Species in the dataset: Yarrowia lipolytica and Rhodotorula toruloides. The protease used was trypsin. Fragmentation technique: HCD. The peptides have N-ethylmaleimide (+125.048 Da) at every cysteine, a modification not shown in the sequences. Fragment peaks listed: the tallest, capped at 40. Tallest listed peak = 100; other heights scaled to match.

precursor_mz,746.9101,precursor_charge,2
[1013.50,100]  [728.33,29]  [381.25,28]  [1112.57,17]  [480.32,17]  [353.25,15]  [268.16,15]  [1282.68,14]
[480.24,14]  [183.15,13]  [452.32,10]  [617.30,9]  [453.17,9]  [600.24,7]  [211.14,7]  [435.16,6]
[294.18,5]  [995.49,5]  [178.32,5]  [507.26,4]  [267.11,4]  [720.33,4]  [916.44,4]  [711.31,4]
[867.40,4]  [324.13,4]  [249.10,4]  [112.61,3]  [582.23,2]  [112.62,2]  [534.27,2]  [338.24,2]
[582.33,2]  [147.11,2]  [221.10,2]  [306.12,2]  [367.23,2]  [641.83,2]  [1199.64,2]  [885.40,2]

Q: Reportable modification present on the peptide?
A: No modification to report.

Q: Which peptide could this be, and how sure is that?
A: PLGLVPGLEHGEFK [99%]

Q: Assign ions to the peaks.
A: 147.11 [y1], 183.15 [a2], 211.14 [b2], 249.10 [internal EH-H2O], 267.11 [internal EH], 268.16 [b3], 294.18 [y2], 306.12 [internal EHG-H2O], 324.13 [internal EHG], 353.25 [a4], 367.23 [internal GLVP], 381.25 [b4], 452.32 [a5], 453.17 [internal EHGE], 480.24 [y4], 480.32 [b5], 507.26 [y9++], 534.27 [internal PGLEH], 617.30 [y5], 641.83 [y12++], 728.33 [y6-H2O], 916.44 [y8], 995.49 [y9-H2O], 1013.50 [y9], 1112.57 [y10], 1199.64 [b12], 1282.68 [y12]

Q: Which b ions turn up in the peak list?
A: b2, b3, b4, b5 and b12.

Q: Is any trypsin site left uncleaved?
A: None were missed.

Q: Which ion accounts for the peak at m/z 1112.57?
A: m/z 1112.57 corresponds to y10, i.e. the last 10 residues (VPGLEHGEFK), charge 1+.

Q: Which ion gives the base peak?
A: Ion: y9. m/z: 1013.50. Corresponds to the last 9 residues (PGLEHGEFK), charge 1+.